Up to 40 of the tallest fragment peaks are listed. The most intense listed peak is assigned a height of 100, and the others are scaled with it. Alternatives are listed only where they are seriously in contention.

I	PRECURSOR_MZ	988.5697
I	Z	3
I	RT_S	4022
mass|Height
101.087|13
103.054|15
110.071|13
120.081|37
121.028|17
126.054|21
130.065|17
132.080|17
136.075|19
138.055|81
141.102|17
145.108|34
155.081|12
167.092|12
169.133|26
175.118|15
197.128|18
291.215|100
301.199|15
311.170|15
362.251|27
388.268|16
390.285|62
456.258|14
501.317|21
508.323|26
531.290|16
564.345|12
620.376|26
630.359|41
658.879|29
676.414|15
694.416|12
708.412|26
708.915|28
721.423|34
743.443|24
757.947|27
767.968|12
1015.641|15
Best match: [iTRAQ4plex]-VETGVLK[iTRAQ4plex]PGM[Oxidation]VVTFAPVNVTTEVK[iTRAQ4plex]
Estimated confidence: probable, 90%
Alternatives: n/a
Mods: an iTRAQ 4-plex tag on the N-terminus, an iTRAQ 4-plex tag on K7, oxidation on M10 and an iTRAQ 4-plex tag on K24 | Calculated monoisotopic mass: 2962.6779 Da | Precursor mass error: +3.2 ppm | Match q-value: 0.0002 | Neutral mass: 2962.687 Da
Marked peaks: 291.215 is y(1), 390.285 is y(2), 620.376 is y(4), 721.423 is y(5), 531.290 is b(4), 630.359 is b(5), 743.443 is b(6), 1015.641 is b(7), 508.323 is b(7)++, 658.879 is b(10)++, 708.412 is b(11)++, 757.947 is b(12)++, 501.317 is y(3)-H2O, 456.258 is b(3)-H2O, 155.081 is internal-PG, 169.133 is internal-PV-CO, 197.128 is internal-PV, 311.170 is internal-PVN, 120.081 is imm. F, 145.108 is cleaved tag, 708.915 is b(11)++ M+1

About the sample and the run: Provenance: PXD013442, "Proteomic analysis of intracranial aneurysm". Organism(s): Homo sapiens. Conditions of this sample: material: brain vessel tissue; groups in itraq mix: control and three intracranial aneurysm subgroups (pooled). Cleavage enzyme: trypsin. Acquisition: HCD on LTQ Orbitrap.